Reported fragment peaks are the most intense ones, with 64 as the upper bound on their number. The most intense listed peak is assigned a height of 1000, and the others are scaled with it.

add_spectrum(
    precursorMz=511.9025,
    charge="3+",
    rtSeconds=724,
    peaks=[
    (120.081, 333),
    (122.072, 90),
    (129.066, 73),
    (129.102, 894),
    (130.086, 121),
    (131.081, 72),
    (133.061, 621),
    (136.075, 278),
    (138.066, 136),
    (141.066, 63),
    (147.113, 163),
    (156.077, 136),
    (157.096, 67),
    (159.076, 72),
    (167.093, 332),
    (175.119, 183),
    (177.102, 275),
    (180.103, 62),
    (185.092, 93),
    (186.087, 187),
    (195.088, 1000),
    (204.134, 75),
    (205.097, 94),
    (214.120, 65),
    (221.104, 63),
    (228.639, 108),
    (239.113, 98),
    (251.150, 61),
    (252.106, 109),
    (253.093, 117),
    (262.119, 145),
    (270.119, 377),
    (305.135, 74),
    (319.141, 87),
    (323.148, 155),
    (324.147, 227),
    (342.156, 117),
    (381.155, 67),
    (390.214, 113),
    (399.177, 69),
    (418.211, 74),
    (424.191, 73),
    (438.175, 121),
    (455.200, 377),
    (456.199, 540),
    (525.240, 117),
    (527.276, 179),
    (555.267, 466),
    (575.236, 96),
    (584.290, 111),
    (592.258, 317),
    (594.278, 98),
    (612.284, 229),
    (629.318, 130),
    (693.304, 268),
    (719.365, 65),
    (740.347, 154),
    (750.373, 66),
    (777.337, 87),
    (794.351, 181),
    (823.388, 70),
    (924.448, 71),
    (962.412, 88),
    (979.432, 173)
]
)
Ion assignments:
m/z 133.061: y1
m/z 270.119: y2
m/z 455.200: y4
m/z 592.258: y5
m/z 693.304: y6
m/z 794.351: y7
m/z 979.432: y9
m/z 195.088: b2
m/z 342.156: b3
m/z 399.177: b4
m/z 456.199: b5
m/z 555.267: b6
m/z 612.284: b7
m/z 740.347: b8
m/z 252.106: y2-H2O
m/z 253.093: y2-NH3
m/z 381.155: y3-NH3
m/z 438.175: y4-NH3
m/z 575.236: y5-NH3
m/z 962.412: y9-NH3
m/z 324.147: b3-H2O
m/z 594.278: b7-H2O
m/z 823.388: b9-H2O
m/z 167.093: a2
m/z 584.290: a7
m/z 129.102: int GV-CO
m/z 157.096: int GV
m/z 177.102: int GF-CO
m/z 186.087: int GQ
m/z 205.097: int GF
m/z 214.120: int GGV
m/z 221.104: int TH-H2O
m/z 239.113: int TH
m/z 262.119: int GFG
m/z 319.141: int GFGG
m/z 323.148: int HGQ
m/z 424.191: int THGQ
m/z 120.081: immonium F
Candidates:
  HGFGGVGQTTHGQHN, 99%
Elemental formula: C64H92N24O21
Share of listed intensity explained: 76%
Bonds covered: 12 of 14
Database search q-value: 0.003
Order taken from the database: H1-G2, G12-Q13

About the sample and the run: The enzyme used for digestion was trypsin. Instrument: Q Exactive HF, HCD.